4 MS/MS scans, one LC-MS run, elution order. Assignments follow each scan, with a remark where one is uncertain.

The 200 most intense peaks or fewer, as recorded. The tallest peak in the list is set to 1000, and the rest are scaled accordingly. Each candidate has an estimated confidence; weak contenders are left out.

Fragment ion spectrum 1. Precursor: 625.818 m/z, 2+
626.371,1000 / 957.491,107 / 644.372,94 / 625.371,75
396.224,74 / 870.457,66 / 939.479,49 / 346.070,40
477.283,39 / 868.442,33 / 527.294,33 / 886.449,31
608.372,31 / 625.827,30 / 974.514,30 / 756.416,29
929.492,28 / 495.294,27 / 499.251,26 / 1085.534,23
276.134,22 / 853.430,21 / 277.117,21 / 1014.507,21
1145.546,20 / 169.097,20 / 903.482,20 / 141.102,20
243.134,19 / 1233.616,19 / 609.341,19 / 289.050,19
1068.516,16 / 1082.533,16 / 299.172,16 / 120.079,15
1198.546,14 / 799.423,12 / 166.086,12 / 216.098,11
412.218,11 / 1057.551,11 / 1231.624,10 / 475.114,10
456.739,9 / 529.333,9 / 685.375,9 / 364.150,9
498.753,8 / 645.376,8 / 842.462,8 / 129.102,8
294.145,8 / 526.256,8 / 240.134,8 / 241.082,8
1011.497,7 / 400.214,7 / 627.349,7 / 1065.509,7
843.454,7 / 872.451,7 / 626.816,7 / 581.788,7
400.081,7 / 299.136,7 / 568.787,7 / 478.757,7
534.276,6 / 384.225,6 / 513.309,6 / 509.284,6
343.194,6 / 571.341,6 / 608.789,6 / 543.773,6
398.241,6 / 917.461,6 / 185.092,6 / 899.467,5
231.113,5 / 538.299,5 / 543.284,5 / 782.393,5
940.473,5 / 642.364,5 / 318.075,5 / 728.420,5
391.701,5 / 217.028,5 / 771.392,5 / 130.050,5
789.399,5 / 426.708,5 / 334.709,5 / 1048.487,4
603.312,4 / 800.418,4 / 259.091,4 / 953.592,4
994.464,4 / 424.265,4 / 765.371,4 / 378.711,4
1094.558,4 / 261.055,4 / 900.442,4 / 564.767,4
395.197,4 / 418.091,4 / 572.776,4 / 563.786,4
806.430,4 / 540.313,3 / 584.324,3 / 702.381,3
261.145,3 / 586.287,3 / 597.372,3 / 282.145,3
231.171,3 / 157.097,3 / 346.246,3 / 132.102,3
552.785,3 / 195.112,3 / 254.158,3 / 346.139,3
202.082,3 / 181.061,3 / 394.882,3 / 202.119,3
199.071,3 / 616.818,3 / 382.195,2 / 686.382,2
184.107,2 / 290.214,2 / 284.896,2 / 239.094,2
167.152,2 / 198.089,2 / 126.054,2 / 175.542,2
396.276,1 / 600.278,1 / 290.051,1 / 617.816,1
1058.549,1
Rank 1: no reliable match
Measured neutral mass: 1249.621 Da

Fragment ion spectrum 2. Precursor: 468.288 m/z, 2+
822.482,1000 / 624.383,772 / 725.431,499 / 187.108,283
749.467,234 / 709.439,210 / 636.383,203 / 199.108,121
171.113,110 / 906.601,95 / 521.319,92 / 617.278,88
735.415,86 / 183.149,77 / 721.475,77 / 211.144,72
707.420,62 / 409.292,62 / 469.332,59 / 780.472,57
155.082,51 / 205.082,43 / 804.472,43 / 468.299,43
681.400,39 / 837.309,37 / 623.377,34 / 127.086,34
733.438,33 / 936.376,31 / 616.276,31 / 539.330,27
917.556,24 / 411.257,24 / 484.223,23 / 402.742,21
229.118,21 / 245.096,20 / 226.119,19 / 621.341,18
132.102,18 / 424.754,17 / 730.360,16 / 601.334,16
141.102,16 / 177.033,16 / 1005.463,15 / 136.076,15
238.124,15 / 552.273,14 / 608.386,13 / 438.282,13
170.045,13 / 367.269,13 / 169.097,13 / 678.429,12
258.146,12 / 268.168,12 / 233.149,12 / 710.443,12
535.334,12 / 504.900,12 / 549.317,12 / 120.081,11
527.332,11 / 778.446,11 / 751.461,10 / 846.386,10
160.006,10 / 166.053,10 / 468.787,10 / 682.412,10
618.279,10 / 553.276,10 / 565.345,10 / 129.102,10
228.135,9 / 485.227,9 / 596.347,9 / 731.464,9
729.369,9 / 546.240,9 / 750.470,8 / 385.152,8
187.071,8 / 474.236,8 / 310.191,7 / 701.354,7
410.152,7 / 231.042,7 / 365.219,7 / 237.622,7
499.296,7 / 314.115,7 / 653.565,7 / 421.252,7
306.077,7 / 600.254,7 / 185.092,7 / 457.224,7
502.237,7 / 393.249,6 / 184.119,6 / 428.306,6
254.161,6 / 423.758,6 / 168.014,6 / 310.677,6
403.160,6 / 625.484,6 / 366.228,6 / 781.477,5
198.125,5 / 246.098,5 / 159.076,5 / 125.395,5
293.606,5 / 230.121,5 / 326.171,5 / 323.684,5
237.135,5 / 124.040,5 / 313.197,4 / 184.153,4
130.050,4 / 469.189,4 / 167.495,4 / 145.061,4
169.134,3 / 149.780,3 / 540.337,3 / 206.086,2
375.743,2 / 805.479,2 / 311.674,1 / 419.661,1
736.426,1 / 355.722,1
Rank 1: PITPRAAPL (highly likely, 90%)
Molecular formula: C43H74N12O11
Share of listed intensity explained: 32%
Measured neutral mass: 934.561 Da
Peak annotations: 624.383 = y(6), 725.431 = y(7), 636.383 = b(6), 183.149 = a(2), 211.144 = b(2), 707.420 = b(7), 804.472 = b(8), 402.742 = b(8)++, 132.102 = y(1), 608.386 = a(6), 527.332 = y(5), 565.345 = b(5), 184.153 = a(2) 13C, 805.479 = b(8) 13C

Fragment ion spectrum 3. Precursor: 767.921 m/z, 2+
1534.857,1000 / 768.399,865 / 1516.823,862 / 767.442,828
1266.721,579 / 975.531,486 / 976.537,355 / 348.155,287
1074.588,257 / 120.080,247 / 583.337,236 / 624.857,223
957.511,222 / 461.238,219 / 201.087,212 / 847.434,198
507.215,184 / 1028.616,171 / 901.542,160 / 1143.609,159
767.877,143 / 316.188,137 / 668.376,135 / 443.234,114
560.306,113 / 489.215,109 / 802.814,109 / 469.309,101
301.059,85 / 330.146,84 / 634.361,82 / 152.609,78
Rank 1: EAFLVKLVQHTYS (almost certain, 99%)
Molecular formula: C72H111N17O20
Share of listed intensity explained: 49%
Measured neutral mass: 1533.827 Da
Peak annotations: 1266.721 = b(11), 975.531 = y(8), 976.537 = y(8) 13C, 348.155 = b(3), 1074.588 = y(9), 120.080 = imm(F), 583.337 = b(10)++, 624.857 = b(11)-H2O++, 957.511 = y(8)-H2O, 461.238 = b(4), 201.087 = b(2), 847.434 = y(7), 507.215 = y(4), 1028.616 = b(9), 443.234 = b(4)-H2O, 560.306 = b(5), 489.215 = y(4)-H2O, 469.309 = internal-KLVQ, 330.146 = b(3)-H2O

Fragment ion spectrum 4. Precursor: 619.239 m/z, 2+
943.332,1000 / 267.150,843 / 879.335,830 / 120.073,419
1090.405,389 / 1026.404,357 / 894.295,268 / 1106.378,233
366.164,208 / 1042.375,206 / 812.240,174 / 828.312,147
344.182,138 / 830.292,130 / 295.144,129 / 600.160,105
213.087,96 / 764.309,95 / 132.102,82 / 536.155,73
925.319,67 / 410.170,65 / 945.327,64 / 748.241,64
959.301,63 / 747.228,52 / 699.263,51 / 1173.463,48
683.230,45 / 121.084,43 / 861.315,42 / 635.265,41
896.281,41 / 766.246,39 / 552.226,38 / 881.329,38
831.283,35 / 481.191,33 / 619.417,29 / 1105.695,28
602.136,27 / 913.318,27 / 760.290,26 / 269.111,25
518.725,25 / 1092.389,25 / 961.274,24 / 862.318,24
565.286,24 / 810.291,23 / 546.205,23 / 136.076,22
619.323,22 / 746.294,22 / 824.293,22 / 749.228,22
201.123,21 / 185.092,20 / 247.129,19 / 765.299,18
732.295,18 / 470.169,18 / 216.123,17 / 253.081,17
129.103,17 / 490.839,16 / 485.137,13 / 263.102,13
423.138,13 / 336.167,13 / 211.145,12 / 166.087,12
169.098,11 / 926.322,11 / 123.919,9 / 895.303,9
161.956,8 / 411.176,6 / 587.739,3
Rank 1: no reliable match
Measured neutral mass: 1236.463 Da

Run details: Sample from Homo sapiens. The sample: strain: C1R.B*07:02; material: B-lymphoblastoid cells; genotype: transfected with HLA-B*07:02; treatment: uninfected; extract: HLA class I peptides immunopurified with W6/32 antibody; fraction: pool 4. Note that the peptides were measured with no protease digestion. MS used: Q Exactive.